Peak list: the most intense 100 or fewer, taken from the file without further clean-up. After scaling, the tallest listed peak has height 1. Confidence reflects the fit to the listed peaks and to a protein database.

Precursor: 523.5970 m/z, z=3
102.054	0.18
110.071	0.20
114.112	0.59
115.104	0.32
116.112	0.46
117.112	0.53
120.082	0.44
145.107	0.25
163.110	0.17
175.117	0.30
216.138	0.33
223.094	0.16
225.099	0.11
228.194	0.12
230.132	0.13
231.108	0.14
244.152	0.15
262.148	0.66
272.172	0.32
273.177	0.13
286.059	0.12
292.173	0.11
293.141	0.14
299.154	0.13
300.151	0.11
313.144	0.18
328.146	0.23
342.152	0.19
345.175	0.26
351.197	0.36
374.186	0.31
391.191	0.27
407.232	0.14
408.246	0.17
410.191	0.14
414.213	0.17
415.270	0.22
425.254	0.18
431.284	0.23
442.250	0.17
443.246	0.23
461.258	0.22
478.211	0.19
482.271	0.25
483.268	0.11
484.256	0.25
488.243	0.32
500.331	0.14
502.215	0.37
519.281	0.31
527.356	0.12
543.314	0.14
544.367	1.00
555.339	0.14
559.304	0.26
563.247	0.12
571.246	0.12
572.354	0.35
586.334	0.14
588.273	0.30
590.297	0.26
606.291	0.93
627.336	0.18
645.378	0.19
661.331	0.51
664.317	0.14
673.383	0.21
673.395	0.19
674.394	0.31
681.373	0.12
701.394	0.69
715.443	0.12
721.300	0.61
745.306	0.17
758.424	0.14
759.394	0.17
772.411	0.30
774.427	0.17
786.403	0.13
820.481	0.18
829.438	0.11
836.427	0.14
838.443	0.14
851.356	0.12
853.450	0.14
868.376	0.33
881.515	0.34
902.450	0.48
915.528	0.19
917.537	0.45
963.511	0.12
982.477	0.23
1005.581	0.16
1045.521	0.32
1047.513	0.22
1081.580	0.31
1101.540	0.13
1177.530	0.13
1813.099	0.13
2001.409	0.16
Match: (+144.10)-RGTIEFDSQESR
Certainty: 99%
Next best: none found
Elemental formula: C62[13C]3H105N20[15N]O24
Error: -1.3 ppm
Source protein: Ribonuclease R (vacB, B7JBZ2)
Position in protein: 432-443
Species: Acidithiobacillus ferrooxidans
Observed mass: 1567.769 Da
Stretches of unproven order: R1-I4, S8-Q9
Peak annotations:
imm E: 102.05
tag reporter: 114.11
tag reporter: 115.10
tag reporter: 116.11
tag reporter: 117.11
imm F: 120.08
tag ion: 145.11
y1: 175.12
y2: 262.15
b5++: 351.20
y3: 391.19
a3: 431.28
b3-NH3: 442.25
y4-NH3: 502.22
a4: 544.37
b4-NH3: 555.34
b4: 572.35
y5-H2O: 588.27
y5: 606.29
b5: 701.39
y6: 721.30
y7-NH3: 851.36
y7: 868.38
b7: 963.51

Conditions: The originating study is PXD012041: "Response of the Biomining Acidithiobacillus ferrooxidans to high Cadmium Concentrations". Species: Acidithiobacillus ferrooxidans ATCC 53993. Sample details: strain: ATCC 53993; material: cells; itraq mix: control (114), adapted to 100 mM CdSO4 (115), 60 min shock in 75 mM CdSO4 (116). Digestion was done with trypsin. The measurements were made on TripleTOF 5600.